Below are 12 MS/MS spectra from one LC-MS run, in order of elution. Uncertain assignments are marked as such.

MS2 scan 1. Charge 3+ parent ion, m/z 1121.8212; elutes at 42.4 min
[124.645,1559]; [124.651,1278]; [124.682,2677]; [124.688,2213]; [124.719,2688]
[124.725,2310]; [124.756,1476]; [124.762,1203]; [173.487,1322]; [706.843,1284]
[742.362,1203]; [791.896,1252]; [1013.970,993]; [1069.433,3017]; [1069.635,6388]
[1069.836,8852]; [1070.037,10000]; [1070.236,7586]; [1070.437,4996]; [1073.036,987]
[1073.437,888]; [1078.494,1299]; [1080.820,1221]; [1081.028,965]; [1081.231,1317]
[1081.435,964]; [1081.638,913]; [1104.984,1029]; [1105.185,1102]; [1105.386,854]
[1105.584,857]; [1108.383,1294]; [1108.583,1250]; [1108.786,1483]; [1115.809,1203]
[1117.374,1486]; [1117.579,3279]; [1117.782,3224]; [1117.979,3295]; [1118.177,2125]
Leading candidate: C(+39.99)GSGPVHISGQHLVAVEEDAESEDEEEEDVK (unlikely)
Peak identities: b21(2+) (1078.494), b14(2+) (706.843), b16(2+) (791.896), b15(2+) (742.362), b20(2+) (1013.970)

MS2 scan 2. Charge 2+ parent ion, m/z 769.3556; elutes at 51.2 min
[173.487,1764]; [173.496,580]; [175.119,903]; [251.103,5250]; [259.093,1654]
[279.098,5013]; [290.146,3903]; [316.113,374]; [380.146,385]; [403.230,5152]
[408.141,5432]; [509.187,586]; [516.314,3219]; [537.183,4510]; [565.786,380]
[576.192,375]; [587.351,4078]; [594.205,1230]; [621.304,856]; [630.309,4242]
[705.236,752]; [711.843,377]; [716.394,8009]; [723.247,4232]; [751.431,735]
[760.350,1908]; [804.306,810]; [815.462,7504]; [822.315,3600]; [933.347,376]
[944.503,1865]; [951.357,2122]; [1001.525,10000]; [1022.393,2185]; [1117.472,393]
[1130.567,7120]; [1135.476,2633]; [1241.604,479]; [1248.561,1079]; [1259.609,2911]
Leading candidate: DYEEGEVEALLDR (confident)
Modified residues: none
Error: +1.5 ppm
Order taken from the database: none
Peak identities: y9 (1001.525), y6 (716.394), y7 (815.462), y10 (1130.567), b3 (408.141), a2 (251.103), y3 (403.230), b2 (279.098), b4 (537.183), y11(2+) (630.309), b6 (723.247), y5 (587.351), y2 (290.146), b7 (822.315), y4 (516.314), y11 (1259.609), b10 (1135.476), b9 (1022.393), b8 (951.357), parent-H2O(2+) (760.350), y8 (944.503), int(EE) (259.093), b5 (594.205), b11 (1248.561), y1 (175.119), y11-H2O(2+) (621.304), b7-H2O (804.306), b6-H2O (705.236), a4 (509.187), y11-H2O (1241.604), b10-H2O (1117.472), a3 (380.146), y10(2+) (565.786), y12(2+) (711.843), b8-H2O (933.347), b5-H2O (576.192), int(EEG) (316.113)

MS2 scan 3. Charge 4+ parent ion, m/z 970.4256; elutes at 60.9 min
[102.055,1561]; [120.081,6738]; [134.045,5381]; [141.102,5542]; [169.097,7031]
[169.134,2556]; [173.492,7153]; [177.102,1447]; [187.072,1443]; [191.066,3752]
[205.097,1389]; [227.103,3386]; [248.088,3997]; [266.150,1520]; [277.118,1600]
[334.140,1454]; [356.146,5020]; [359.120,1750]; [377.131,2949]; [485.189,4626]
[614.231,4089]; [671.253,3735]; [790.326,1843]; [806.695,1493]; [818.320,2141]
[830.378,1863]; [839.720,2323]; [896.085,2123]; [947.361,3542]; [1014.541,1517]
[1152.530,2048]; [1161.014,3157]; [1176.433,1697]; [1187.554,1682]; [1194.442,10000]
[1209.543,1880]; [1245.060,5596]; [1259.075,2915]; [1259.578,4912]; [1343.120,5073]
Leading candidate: APPPVFYNKPPEIDITC(+119.00)WDADPVPEEEEGFEGGD (unlikely)
Peak identities: y11 (1194.442), b2 (169.097), immonium F (120.081), b21(2+) (1245.060), a2 (141.102), y1 (134.045), b23(2+) (1343.120), int(PEE) (356.146), int(PEEE) (485.189), int(PEEEE) (614.231), y3 (248.088), y2 (191.066), int(PEEEEG) (671.253), int(PE) (227.103), y4 (377.131), y4-H2O (359.120), y11-H2O (1176.433), b20(2+) (1187.554), int(FE) (277.118), immonium E (102.055), b3 (266.150), b9 (1014.541), int(EGF) (334.140), int(GF-CO) (177.102), int(DA) (187.072), int(GF) (205.097)

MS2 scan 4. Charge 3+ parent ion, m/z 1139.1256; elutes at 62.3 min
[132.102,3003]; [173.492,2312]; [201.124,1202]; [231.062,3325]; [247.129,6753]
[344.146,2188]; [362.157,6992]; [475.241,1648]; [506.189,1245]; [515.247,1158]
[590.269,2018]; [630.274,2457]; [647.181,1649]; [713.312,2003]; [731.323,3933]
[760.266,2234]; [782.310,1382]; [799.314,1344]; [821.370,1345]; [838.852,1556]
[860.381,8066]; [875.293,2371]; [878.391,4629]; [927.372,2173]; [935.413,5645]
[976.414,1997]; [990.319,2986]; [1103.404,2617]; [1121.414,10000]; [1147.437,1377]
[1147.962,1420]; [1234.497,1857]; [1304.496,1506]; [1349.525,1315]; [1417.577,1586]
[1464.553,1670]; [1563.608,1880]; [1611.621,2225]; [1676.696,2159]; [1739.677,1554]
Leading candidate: (+57.02)-INETDTFGPGDDDEIQFDDIGDDDEDIDDI (unlikely); else INE(+57.02)TDTFGPGDDDEIQFDDIGDDDEDIDDI (unlikely)
The doubt is over which residue is modified.
Peak identities for the first candidate: y10 (1121.414), b7-H2O (860.381), y3 (362.157), y2 (247.129), b8 (935.413), b7 (878.391), b6 (731.323), int(DD) (231.062), y1 (132.102), y10-H2O (1103.404), b5 (630.274), y14 (1611.621), y3-H2O (344.146), b15 (1676.696), y5 (590.269), b6-H2O (713.312), b14 (1563.608), y11 (1234.497), y13 (1464.553), y4 (475.241), y15 (1739.677), y12 (1349.525), int(QFDD) (506.189), b4 (515.247)

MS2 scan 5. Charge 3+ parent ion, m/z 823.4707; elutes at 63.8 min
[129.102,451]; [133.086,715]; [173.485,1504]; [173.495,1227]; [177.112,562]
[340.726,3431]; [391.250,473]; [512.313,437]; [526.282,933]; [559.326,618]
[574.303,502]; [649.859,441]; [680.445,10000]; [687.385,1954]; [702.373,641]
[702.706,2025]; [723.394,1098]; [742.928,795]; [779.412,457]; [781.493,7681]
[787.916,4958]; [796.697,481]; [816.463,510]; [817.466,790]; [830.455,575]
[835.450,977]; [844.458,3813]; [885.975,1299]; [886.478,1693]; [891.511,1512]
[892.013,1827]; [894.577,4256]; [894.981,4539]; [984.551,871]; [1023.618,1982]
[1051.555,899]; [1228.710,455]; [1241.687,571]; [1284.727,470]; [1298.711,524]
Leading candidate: LKMSVQPTVSLGGFEITPPVVLR (probable)
Modified residues: none
Error: +1.2 ppm
Order taken from the database: L1-V5, P7-V9, S10-L11, P18-R23
Peak identities: y6 (680.445), y7 (781.493), b15(2+) (787.916), b17(2+) (894.981), y8 (894.577), b16(2+) (844.458), y6(2+) (340.726), y9 (1023.618), b6 (687.385), y17(2+) M+1 (892.013), b17-H2O(2+) M+1 (886.478), y17(2+) (891.511), b17-H2O(2+) (885.975), b14(2+) (723.394), b16-H2O(2+) (835.450), b9 (984.551), y14(2+) (742.928), parent-H2O(3+) (817.466), b5 (559.326), b12 (1241.687), b13 (1298.711), y7(2+) (391.250), y12 (1284.727), b13(2+) (649.859), y9(2+) (512.313)

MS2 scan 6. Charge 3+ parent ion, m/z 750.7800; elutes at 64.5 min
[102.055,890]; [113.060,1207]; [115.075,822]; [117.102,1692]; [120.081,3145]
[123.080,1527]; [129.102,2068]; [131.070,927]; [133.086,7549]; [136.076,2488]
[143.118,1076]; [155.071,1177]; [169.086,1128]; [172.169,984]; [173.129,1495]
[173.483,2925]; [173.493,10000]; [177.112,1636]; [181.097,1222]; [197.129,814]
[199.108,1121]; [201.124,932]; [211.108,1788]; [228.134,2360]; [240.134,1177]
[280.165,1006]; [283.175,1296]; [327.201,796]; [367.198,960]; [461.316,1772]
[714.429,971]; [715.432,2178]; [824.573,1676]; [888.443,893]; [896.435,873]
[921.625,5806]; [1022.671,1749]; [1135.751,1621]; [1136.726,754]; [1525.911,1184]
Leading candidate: VQPTVSLGGFEITPPVVLRLK (probable)
Modified residues: none
Error: +1.5 ppm
Order taken from the database: V1-Q2, P3-L7, G8-E11, P15-K21
Peak identities: y8 (921.625), immonium F (120.081), b2 (228.134), y1-H2O (129.102), b2-NH3 (211.108), y8(2+) (461.316), y9 (1022.671), y7 (824.573), y10 (1135.751), y14 (1525.911), immonium E (102.055)

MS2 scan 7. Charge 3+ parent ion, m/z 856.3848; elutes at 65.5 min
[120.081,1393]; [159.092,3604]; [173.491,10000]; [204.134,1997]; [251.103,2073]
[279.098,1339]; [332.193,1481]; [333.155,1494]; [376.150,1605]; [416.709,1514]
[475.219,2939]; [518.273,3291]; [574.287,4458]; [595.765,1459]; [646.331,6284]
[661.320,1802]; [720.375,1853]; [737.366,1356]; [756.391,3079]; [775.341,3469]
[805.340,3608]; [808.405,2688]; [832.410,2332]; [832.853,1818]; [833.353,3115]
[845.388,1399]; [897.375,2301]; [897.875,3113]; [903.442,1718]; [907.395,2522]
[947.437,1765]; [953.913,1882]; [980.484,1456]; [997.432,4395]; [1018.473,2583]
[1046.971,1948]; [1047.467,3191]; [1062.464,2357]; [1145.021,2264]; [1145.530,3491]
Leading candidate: unknown

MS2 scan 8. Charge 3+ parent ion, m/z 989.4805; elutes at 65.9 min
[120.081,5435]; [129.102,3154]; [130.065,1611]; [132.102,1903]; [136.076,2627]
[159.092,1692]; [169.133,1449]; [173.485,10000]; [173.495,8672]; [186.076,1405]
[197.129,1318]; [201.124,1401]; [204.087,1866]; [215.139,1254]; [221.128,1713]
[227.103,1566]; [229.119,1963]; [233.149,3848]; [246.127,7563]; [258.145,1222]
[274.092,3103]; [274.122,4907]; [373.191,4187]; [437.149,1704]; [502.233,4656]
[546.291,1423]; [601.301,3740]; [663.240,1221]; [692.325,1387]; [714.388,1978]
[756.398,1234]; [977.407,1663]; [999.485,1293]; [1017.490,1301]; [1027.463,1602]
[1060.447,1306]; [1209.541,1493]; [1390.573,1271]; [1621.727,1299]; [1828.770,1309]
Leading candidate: C(+57.02)IVEVISDTLSKPSPMPVSQEC(+57.02)FETL (probable)
Modified residues: carbamidomethylation on C1 and carbamidomethylation on C22
Error: +2.5 ppm
Order taken from the database: C1-I2, S7-T9, L10-K12, P13-M16, P17-E24
Peak identities: a2 (246.127), immonium F (120.081), b2 (274.122), b4 (502.233), b3 (373.191), y2 (233.149), b5 (601.301), b6 (714.388), int(VE) (229.119), y1 (132.102), int(EC(+57.02)F) (437.149), y10 (1209.541), int(PV-CO) (169.133), int(IS) (201.124), int(PV) (197.129), b9 (1017.490), y14 (1621.727), b9-H2O (999.485), y2-H2O (215.139), b14-H2O(2+) (756.398)

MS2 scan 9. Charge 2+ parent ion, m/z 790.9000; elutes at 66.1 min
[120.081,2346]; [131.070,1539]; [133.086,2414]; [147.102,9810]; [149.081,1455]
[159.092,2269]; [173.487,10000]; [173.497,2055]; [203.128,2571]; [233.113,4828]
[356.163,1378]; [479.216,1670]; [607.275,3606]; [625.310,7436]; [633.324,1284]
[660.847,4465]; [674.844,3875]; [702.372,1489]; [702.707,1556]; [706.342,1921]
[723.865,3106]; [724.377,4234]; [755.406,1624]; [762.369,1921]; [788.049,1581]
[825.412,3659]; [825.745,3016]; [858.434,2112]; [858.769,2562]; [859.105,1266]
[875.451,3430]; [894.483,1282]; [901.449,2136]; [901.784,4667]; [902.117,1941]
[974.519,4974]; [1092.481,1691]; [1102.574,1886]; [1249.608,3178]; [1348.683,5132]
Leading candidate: LGFSEVELVQM(+15.99)VVD (confident)
Modified residues: oxidation on M11
Error: +3.2 ppm
Order taken from the database: L1-V6, V13-D14
Peak identities: b12 (1348.683), b9 (974.519), y2 (233.113), y5 (607.275), b8 (875.451), b11 (1249.608), immonium F (120.081), y6 (706.342), b7 (762.369), b10 (1102.574), y4 (479.216), b6 (633.324)

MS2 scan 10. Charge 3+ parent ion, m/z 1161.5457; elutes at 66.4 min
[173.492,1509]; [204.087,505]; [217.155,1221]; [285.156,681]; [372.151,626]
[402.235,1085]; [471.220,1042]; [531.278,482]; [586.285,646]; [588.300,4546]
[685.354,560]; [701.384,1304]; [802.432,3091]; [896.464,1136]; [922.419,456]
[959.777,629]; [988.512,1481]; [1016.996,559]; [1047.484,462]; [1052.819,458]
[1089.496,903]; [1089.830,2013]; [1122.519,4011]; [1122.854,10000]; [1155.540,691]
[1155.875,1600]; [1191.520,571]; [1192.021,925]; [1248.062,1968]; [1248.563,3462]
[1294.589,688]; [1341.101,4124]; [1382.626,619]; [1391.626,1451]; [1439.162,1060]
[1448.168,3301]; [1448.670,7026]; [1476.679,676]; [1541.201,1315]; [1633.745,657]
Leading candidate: DGLLAHAFAPGTGVGGDSHFDDDELWTLGEGQVV (probable)
Modified residues: none
Error: +2.6 ppm
Order taken from the database: D1-A9, P10-E24, G31-Q32
Peak identities: b28(2+) M+1 (1448.670), y6 (588.300), b26(2+) (1341.101), b25(2+) M+1 (1248.563), b28(2+) (1448.168), y8 (802.432), b25(2+) (1248.062), parent-NH3(3+) (1155.875), y9 (988.512), b27(2+) (1391.626), b30(2+) (1541.201), y7 (701.384), y2 (217.155), b9 (896.464), y4 (402.235), b28-H2O(2+) (1439.162), b24(2+) M+1 (1192.021), parent-H2O(3+) (1155.540), int(GQV) (285.156), b29(2+) (1476.679), b32(2+) (1633.745), int(GEGQ) (372.151), b27-H2O(2+) (1382.626), b24(2+) (1191.520), y5 (531.278)

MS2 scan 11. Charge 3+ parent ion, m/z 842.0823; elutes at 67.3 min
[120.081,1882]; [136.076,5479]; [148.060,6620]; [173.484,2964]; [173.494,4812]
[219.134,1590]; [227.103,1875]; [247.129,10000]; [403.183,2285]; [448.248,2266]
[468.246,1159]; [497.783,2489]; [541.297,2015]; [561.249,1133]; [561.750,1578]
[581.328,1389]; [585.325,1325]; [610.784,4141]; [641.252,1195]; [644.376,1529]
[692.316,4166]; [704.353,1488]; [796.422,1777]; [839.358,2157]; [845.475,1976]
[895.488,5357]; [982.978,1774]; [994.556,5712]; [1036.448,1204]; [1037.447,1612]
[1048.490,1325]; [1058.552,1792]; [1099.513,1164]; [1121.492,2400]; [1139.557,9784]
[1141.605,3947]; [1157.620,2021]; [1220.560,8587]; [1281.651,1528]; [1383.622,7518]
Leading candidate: EGILQYC(+57.02)QEVYPELQITNVVE (probable)
Modified residues: carbamidomethylation on C7
Error: +1.9 ppm
Order taken from the database: E1-Q5, Y6-E9, P12-V19
Peak identities: y2 (247.129), b10 (1220.560), b11 (1383.622), y1 (148.060), immonium Y (136.076), y10 (1141.605), b9 (1121.492), b5 (541.297), int(PELQI) (581.328), int(PELQ) (468.246)

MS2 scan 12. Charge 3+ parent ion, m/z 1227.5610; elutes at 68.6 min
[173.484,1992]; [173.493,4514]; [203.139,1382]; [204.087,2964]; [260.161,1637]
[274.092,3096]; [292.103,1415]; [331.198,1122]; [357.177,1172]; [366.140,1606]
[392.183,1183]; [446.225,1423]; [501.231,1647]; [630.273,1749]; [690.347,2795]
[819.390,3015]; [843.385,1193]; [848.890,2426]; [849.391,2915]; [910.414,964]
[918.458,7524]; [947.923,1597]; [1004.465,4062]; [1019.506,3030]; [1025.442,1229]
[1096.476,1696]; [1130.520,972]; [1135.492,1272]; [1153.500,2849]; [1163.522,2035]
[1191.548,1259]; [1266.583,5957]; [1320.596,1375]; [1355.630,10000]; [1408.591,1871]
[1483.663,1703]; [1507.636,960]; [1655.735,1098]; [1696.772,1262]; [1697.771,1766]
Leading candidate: IYEGQVEVTGDEYNVESIDGQPGAFTC(+57.02)YLDAGLA (probable)
Modified residues: carbamidomethylation on C27
Error: +2.7 ppm
Order taken from the database: I1-V6, G10-D11, N14-V15, E16-I18, D19-Q21, P22-A24, F25-L29, L33-A34
Peak identities: y13 (1355.630), b8 (918.458), b9 (1019.506), b7 (819.390), b6 (690.347), b15 M+1 (1697.771), b13 (1483.663), y3 (260.161), y5 (446.225), y2 (203.139), b12 (1320.596), b15 (1696.772), b11 (1191.548), int(YLD) (392.183), int(QVE) (357.177), y4 (331.198), y16 (1655.735), y10 (1130.520)

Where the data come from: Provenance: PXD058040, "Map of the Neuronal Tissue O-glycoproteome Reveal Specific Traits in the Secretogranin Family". Sample: Homo sapiens. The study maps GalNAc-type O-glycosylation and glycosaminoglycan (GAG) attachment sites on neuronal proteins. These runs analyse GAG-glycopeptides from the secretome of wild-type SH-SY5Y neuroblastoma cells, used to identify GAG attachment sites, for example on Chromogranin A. Serum-free conditioned medium was reduced, alkylated and trypsin-digested. GAG-glycopeptides were enriched by SAX, desalted, and depolymerised with chondroitinase ABC and/or heparinase II/III. Samples were run by nanoLC C18 on an Orbitrap Fusion in positive mode with stepped-energy HCD (20–40%). Conditions of this sample: strain: SH-SY5Y; material: conditioned culture medium (secretome); genotype: wild type; medium: serum-free RPMI. Proteolysis: trypsin. Spectra were acquired by HCD fragmentation; the instrument was Orbitrap Fusion.